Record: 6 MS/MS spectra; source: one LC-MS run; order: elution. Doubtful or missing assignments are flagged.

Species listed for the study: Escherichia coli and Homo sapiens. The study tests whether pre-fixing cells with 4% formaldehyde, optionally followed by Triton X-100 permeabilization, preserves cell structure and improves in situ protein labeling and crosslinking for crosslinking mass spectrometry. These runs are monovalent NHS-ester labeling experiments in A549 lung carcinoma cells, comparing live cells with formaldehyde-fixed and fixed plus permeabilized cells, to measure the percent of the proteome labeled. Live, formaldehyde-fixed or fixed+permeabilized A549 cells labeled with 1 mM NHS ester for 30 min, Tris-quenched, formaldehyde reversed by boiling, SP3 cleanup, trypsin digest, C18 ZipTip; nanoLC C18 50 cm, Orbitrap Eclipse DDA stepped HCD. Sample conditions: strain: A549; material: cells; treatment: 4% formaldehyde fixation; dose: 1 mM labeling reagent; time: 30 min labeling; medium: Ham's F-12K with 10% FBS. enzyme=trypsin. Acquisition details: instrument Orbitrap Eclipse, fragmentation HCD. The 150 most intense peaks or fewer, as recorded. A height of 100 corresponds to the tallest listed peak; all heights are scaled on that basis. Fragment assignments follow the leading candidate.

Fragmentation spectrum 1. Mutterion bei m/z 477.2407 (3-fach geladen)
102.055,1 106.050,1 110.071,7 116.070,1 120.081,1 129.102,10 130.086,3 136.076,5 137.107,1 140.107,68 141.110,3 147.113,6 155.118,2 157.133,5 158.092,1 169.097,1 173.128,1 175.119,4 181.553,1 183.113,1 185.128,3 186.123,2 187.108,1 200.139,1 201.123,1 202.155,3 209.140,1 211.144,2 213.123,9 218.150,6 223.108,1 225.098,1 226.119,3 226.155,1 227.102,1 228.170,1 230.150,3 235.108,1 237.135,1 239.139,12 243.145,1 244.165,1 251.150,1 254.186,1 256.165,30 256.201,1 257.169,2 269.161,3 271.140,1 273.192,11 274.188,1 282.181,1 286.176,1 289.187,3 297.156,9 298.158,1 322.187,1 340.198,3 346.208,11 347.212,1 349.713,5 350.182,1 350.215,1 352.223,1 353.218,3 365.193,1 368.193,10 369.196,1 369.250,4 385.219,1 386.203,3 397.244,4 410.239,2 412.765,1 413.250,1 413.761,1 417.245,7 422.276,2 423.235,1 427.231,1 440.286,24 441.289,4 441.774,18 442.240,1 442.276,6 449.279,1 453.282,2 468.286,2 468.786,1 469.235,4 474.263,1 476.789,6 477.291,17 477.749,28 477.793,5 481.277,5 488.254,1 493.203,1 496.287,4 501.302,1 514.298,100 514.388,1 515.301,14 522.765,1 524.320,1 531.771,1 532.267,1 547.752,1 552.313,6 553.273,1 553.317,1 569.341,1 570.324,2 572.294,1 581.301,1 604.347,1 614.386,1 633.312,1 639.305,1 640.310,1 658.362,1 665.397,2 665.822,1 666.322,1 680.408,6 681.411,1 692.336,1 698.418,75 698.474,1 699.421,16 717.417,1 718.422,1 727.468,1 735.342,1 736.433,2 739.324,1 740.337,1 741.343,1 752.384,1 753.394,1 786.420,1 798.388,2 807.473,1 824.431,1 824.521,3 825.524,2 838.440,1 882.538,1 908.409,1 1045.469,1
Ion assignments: 106.05 (y1), 493.20 (y4), 908.41 (y8), 1045.47 (y9), 665.82 (y11^2+), 201.12 (b2), 581.30 (b10^2+), 183.11 (b2-18), 572.29 (b10-18^2+), 173.13 (a2), 110.07 (immonium H), 136.08 (immonium Y), 666.32 (y11^2+ isotope)
Potential peptides:
1. VTK[Propionyl]HSTVQHSYS	doubtful, 20%
2. YGYTDIDLLSAAK	doubtful, 10%

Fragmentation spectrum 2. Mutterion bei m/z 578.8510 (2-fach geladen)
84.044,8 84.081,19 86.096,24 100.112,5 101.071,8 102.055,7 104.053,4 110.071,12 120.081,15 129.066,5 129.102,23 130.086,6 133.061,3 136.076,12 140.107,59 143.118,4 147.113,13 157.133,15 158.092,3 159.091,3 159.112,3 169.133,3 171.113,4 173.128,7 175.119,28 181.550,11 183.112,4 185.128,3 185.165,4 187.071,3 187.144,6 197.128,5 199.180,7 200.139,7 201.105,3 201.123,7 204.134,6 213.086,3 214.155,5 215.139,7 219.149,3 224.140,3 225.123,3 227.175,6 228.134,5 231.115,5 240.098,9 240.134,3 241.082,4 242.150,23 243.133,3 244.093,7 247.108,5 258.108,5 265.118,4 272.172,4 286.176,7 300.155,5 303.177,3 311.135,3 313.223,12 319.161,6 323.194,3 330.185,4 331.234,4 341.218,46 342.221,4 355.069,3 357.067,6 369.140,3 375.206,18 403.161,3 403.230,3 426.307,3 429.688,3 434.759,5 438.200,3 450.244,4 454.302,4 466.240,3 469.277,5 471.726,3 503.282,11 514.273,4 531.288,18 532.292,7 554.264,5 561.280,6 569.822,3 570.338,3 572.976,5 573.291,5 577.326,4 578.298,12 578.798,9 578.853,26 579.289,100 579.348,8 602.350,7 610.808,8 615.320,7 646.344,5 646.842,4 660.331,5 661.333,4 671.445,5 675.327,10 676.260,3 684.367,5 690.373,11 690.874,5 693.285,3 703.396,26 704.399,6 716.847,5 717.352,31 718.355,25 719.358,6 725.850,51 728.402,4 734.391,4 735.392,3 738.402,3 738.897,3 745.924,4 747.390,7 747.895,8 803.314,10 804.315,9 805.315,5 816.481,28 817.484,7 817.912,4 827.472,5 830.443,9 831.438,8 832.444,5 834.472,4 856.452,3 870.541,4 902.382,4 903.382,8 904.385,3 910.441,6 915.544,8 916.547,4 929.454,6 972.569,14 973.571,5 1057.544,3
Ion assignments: 147.11 (y1), 204.13 (y2), 319.16 (y3), 503.28 (y4), 602.35 (y5), 703.40 (y6), 816.48 (y7), 915.54 (y8), 972.57 (y9), 242.15 (b2), 341.22 (b3), 454.30 (b4), 129.10 (y1-18), 130.09 (y1-17), 224.14 (b2-18), 225.12 (b2-17), 157.13 (a1), 214.16 (a2), 313.22 (a3), 426.31 (a4), 570.34 (parent-17^2+), 578.85 (parent^2+), 84.08 (immonium K-17), 86.10 (immonium L/I), 342.22 (b3 isotope), 704.40 (y6 isotope), 817.48 (y7 isotope), 916.55 (y8 isotope), 973.57 (y9 isotope)
Potential peptides:
1. K[Propionyl]GVITVK[Propionyl]DGK	fairly confident, 90%

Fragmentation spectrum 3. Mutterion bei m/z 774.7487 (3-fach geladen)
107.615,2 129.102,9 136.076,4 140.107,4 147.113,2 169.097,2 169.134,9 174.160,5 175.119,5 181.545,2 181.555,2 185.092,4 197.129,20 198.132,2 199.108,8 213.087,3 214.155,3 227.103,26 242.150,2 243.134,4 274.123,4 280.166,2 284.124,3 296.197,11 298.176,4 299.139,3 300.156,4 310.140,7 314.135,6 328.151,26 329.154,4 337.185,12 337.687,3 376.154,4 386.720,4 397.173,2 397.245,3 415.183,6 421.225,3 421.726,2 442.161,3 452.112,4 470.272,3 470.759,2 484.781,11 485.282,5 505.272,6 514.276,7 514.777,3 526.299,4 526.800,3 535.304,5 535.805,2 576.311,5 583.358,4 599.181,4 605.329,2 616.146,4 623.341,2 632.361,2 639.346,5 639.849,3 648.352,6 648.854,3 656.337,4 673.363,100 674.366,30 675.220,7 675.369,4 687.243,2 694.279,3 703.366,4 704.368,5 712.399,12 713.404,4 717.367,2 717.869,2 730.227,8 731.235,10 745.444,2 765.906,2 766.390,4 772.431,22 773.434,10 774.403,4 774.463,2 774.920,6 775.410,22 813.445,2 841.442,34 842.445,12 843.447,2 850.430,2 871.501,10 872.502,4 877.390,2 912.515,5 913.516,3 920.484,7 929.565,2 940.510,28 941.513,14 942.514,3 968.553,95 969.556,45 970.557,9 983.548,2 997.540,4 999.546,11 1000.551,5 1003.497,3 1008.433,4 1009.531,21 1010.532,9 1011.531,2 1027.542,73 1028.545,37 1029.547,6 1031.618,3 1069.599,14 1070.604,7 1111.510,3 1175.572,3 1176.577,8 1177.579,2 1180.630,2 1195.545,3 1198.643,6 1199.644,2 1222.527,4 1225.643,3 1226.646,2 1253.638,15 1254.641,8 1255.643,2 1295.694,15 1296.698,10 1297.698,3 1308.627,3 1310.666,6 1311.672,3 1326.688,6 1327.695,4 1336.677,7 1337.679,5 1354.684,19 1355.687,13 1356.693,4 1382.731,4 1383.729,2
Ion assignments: 175.12 (y1), 505.27 (y4), 576.31 (y5), 673.36 (y6), 337.19 (y6^2+), 772.43 (y7), 386.72 (y7^2+), 871.50 (y8), 968.55 (y9), 484.78 (y9^2+), 1069.60 (y10), 535.30 (y10^2+), 1198.64 (y11), 1295.69 (y12), 648.35 (y12^2+), 1382.73 (y13), 470.27 (b3), 583.36 (b4), 712.40 (b5), 841.44 (b6), 421.23 (b6^2+), 940.51 (b7), 470.76 (b7^2+), 1027.54 (b8), 514.28 (b8^2+), 1253.64 (b10), 1354.68 (b11), 656.34 (y6-17), 526.30 (y10-18^2+), 1180.63 (y11-18), 639.35 (y12-18^2+), 1009.53 (b8-18), 1336.68 (b11-18), 717.37 (b12-18^2+), 813.45 (a6), 912.52 (a7), 999.55 (a8), 1225.64 (a10), 1326.69 (a11), 169.10 (int PA), 169.13 (int PV-28), 185.09 (int SP), 197.13 (int PV), 199.11 (int TP), 227.10 (int PE), 243.13 (int EL), 280.17 (int TPV-18), 296.20 (int PVV), 298.18 (int TPV), 310.14 (int PET-18), 314.14 (int SPE), 328.15 (int PET), 397.25 (int TPVV), 415.18 (int SPET), 623.34 (int PETPVV), 198.13 (int PV isotope), 329.15 (int PET isotope), 337.69 (y6^2+ isotope), 421.73 (b6^2+ isotope), 485.28 (y9^2+ isotope), 514.78 (b8^2+ isotope), 526.80 (y10-18^2+ isotope), 535.81 (y10^2+ isotope), 639.85 (y12-18^2+ isotope), 648.85 (y12^2+ isotope), 674.37 (y6 isotope), 675.37 (y6 2nd isotope), 713.40 (b5 isotope), 717.87 (b12-18^2+ isotope), 773.43 (y7 isotope), 842.45 (b6 isotope), 843.45 (b6 2nd isotope), 872.50 (y8 isotope), 913.52 (a7 isotope), 941.51 (b7 isotope), 942.51 (b7 2nd isotope), 969.56 (y9 isotope), 970.56 (y9 2nd isotope), 1000.55 (a8 isotope), 1010.53 (b8-18 isotope), 1011.53 (b8-18 2nd isotope), 1028.55 (b8 isotope), 1029.55 (b8 2nd isotope), 1070.60 (y10 isotope), 1199.64 (y11 isotope), 1226.65 (a10 isotope), 1254.64 (b10 isotope), 1255.64 (b10 2nd isotope), 1296.70 (y12 isotope), 1297.70 (y12 2nd isotope), 1327.70 (a11 isotope), 1337.68 (b11-18 isotope), 1355.69 (b11 isotope), 1356.69 (b11 2nd isotope), 1383.73 (y13 isotope)
Potential peptides:
1. RK[Propionyl]ELEEVSPETPVVPATTQR	fairly confident, 90%

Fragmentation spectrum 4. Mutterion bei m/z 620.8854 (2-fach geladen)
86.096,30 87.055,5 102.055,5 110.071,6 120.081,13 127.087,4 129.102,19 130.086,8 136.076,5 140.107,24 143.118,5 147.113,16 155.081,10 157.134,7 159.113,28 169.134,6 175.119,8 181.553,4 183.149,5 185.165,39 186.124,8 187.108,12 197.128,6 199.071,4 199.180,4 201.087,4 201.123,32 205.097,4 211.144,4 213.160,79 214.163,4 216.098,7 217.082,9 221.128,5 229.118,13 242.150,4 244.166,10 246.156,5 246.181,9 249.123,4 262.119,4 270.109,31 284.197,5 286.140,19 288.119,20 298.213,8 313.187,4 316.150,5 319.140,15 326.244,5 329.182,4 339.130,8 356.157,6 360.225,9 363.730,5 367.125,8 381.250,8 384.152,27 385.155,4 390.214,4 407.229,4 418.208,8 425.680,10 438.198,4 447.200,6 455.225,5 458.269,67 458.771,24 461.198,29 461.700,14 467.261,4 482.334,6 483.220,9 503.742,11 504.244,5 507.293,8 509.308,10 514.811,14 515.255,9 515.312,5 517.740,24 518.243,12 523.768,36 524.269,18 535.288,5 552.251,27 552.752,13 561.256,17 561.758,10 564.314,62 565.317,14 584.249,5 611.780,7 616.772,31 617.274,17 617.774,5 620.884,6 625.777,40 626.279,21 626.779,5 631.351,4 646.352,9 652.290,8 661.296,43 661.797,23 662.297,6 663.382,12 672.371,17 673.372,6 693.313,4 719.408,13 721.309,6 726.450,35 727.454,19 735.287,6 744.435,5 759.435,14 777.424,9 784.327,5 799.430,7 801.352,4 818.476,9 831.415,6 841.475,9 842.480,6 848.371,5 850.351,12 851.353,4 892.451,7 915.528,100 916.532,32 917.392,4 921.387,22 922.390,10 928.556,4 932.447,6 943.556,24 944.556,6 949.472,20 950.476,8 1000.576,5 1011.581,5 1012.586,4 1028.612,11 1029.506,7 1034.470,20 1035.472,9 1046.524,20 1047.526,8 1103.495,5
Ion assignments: 147.11 (y1), 244.17 (y2), 407.23 (y3), 535.29 (y4), 719.41 (y5), 818.48 (y6), 915.53 (y7), 458.27 (y7^2+), 1028.61 (y8), 514.81 (y8^2+), 213.16 (b2), 326.24 (b3), 129.10 (y1-18), 130.09 (y1-17), 1011.58 (y8-17), 185.17 (a2), 620.88 (parent^2+), 381.25 (int PVK[Propionyl]), 509.31 (int PVK[Propionyl]Q), 672.37 (int PVK[Propionyl]QY), 86.10 (immonium L/I), 136.08 (immonium Y), 214.16 (b2 isotope), 458.77 (y7^2+ isotope), 515.31 (y8^2+ isotope), 673.37 (int PVK[Propionyl]QY isotope), 916.53 (y7 isotope), 1012.59 (y8-17 isotope)
Potential peptides:
1. VLIPVK[Propionyl]QYPK	fairly confident, 90%

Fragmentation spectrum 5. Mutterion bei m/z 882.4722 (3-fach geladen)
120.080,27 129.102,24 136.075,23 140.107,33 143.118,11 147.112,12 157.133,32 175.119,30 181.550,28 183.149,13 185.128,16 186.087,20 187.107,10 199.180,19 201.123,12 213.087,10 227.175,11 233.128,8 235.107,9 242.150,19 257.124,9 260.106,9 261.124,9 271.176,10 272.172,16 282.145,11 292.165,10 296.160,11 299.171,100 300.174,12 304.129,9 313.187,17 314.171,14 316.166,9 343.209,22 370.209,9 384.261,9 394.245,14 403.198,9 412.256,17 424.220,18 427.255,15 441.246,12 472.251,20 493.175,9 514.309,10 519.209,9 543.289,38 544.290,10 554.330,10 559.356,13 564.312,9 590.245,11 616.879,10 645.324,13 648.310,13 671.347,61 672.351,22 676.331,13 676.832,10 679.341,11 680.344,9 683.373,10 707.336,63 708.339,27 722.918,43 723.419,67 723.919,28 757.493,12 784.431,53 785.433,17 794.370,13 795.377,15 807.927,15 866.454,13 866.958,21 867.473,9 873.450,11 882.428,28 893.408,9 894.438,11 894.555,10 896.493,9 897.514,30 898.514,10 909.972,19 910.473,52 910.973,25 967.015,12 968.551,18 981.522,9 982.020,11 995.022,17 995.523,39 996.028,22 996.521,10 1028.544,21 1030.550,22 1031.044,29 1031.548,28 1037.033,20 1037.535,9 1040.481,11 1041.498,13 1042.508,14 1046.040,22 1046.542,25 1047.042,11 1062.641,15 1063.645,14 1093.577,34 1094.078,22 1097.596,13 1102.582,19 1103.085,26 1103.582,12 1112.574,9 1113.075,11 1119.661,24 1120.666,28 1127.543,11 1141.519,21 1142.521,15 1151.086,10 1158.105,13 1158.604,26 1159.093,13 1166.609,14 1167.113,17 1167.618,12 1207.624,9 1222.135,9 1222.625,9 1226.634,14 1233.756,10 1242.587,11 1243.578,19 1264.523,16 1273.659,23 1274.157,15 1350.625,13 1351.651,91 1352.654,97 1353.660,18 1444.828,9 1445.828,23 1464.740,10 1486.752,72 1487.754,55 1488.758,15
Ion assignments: 175.12 (y1), 272.17 (y2), 343.21 (y3), 472.25 (y4), 543.29 (y5), 671.35 (y6), 784.43 (y7), 897.51 (y8), 968.55 (y9), 1097.60 (y10), 1226.63 (y11), 1486.75 (y13), 807.93 (y14^2+), 981.52 (y16^2+), 1046.04 (y17^2+), 1102.58 (y18^2+), 1166.61 (y19^2+), 185.13 (b2), 313.19 (b3), 441.25 (b4), 554.33 (b5), 683.37 (b6), 1030.55 (b8), 1037.03 (y17-18^2+), 1093.58 (y18-18^2+), 1158.11 (y19-17^2+), 1222.14 (y20-17^2+), 296.16 (b3-17), 424.22 (b4-17), 157.13 (a2), 314.17 (int EAL), 370.21 (int LQQ), 427.26 (int LEK[Propionyl]), 519.21 (int PYEE), 590.25 (int PYEEA), 136.08 (immonium Y), 544.29 (y5 isotope), 672.35 (y6 isotope), 785.43 (y7 isotope), 898.51 (y8 isotope), 982.02 (y16^2+ isotope), 1031.55 (b8 isotope), 1037.54 (y17-18^2+ isotope), 1046.54 (y17^2+ isotope), 1047.04 (y17^2+ 2nd isotope), 1094.08 (y18-18^2+ isotope), 1103.09 (y18^2+ isotope), 1103.58 (y18^2+ 2nd isotope), 1158.60 (y19-17^2+ isotope), 1167.11 (y19^2+ isotope), 1167.62 (y19^2+ 2nd isotope), 1487.75 (y13 isotope), 1488.76 (y13 2nd isotope)
Potential peptides:
1. ALQQLEK[Propionyl]YKPYEEALLQAEAPR as its M+1 isotope	fairly confident, 90%

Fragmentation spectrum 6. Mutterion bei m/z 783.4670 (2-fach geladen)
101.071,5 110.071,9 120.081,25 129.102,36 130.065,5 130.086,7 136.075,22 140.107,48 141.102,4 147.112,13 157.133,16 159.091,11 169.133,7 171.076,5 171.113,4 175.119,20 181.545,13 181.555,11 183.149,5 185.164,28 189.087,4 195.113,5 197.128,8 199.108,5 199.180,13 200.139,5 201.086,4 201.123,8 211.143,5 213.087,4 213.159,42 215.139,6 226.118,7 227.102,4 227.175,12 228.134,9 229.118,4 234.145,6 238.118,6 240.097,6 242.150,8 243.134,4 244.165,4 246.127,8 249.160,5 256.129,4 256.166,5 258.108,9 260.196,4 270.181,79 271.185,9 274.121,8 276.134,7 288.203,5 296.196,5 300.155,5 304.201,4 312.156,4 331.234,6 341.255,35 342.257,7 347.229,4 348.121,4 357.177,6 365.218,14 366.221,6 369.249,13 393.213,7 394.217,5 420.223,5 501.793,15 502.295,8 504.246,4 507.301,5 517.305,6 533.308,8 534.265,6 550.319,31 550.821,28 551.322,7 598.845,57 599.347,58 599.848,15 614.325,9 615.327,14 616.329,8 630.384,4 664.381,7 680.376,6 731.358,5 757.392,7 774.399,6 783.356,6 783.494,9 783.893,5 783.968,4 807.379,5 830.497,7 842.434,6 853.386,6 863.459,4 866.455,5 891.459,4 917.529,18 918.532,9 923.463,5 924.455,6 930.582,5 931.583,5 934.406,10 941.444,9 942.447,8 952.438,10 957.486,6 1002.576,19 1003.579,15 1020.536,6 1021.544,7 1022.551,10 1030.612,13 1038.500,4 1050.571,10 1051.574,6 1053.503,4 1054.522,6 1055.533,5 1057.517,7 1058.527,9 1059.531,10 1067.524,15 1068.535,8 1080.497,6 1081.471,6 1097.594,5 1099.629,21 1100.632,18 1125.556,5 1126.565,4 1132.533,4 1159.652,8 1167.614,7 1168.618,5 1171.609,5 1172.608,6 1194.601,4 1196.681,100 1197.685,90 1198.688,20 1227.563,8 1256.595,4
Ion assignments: 147.11 (y1), 331.23 (y2), 664.38 (y4), 1002.58 (y7), 501.79 (y7^2+), 1099.63 (y8), 550.32 (y8^2+), 1196.68 (y9), 598.85 (y9^2+), 213.16 (b2), 270.18 (b3), 369.25 (b4), 129.10 (y1-18), 130.09 (y1-17), 1030.61 (b10-18), 185.16 (a2), 341.26 (a4), 420.22 (int PPPQ), 533.31 (int PPPQI), 680.38 (int PPPQIF), 101.07 (immonium Q), 120.08 (immonium F), 159.09 (immonium W), 271.19 (b3 isotope), 342.26 (a4 isotope), 502.30 (y7^2+ isotope), 550.82 (y8^2+ isotope), 551.32 (y8^2+ 2nd isotope), 599.35 (y9^2+ isotope), 599.85 (y9^2+ 2nd isotope), 1003.58 (y7 isotope), 1100.63 (y8 isotope), 1197.69 (y9 isotope), 1198.69 (y9 2nd isotope)
Potential peptides:
1. VLGVPPPQIFWK[Propionyl]K as its M+1 isotope	fairly confident, 90%